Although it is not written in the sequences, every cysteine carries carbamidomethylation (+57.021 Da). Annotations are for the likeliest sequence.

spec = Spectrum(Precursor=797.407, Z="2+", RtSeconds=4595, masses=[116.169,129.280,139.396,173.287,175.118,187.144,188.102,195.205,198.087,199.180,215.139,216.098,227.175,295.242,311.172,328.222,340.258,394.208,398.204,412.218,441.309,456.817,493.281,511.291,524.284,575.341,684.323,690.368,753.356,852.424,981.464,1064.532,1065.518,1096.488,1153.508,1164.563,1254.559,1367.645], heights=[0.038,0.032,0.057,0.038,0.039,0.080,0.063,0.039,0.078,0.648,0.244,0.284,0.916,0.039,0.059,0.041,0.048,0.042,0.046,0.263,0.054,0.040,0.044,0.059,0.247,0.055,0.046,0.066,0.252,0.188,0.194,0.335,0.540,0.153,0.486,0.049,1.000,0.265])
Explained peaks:
m/z 175.118: y1
m/z 524.284: y4
m/z 753.356: y6
m/z 852.424: y7
m/z 981.464: y8
m/z 1096.488: y9
m/z 1153.508: y10
m/z 1254.559: y11
m/z 1367.645: y12
m/z 684.323: y12^2
m/z 227.175: b2
m/z 340.258: b3
m/z 441.309: b4
m/z 199.180: a2
m/z 187.144: internal-IT-CO
m/z 215.139: internal-IT
m/z 328.222: internal-LIT
Rank 1: LLITGDEVNDSYVR
Chance of being right: 0.99
Molecular formula: C69H112N18O25; Calculated mass: 1592.8046 Da; Explained intensity: 68%; Bonds covered: 9 of 13; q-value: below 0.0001; From protein: Uncharacterized HTH-type transcriptional regulator YdeS (ydeS, P96676); Precursor neutral mass: 1592.799 Da; Stretches of unproven order: N9-D10, S11-V13

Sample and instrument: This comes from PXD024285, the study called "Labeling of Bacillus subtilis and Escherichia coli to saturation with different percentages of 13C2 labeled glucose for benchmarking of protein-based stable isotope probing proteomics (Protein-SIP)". Species listed for the study: Escherichia coli and Bacillus subtilis subsp. subtilis 6051-HGW. Experimental condition: strain: ATCC 6051; material: cells; medium: Bacillus minimal medium with glucose; treatment: glucose-2-13C labeling; dose: 0% 13C2 glucose (natural abundance). The protease here was trypsin. Instrument: Q Exactive Plus; fragmentation: HCD.